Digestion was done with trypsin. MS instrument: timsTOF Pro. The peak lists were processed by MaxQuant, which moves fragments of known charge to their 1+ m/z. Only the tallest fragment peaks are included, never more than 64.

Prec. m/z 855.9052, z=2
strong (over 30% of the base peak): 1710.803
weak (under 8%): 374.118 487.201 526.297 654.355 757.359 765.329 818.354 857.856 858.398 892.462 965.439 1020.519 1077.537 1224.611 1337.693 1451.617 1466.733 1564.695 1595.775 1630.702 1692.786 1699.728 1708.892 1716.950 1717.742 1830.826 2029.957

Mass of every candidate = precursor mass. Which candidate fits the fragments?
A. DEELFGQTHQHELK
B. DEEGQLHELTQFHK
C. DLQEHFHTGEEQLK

Answer: A
Matched fragment ions of the b and y series: 13 for A, 5 for B and 3 for C.

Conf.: 0.99
Ion assignments: 374.118 -> b3, 487.201 -> b4, 526.297 -> y4, 654.355 -> y5, 892.462 -> y7, 1020.519 -> y8, 1077.537 -> y9, 1224.611 -> y10, 1337.693 -> y11, 1451.617 -> b12, 1466.733 -> y12, 1564.695 -> b13, 1595.775 -> y13, 1710.803 -> p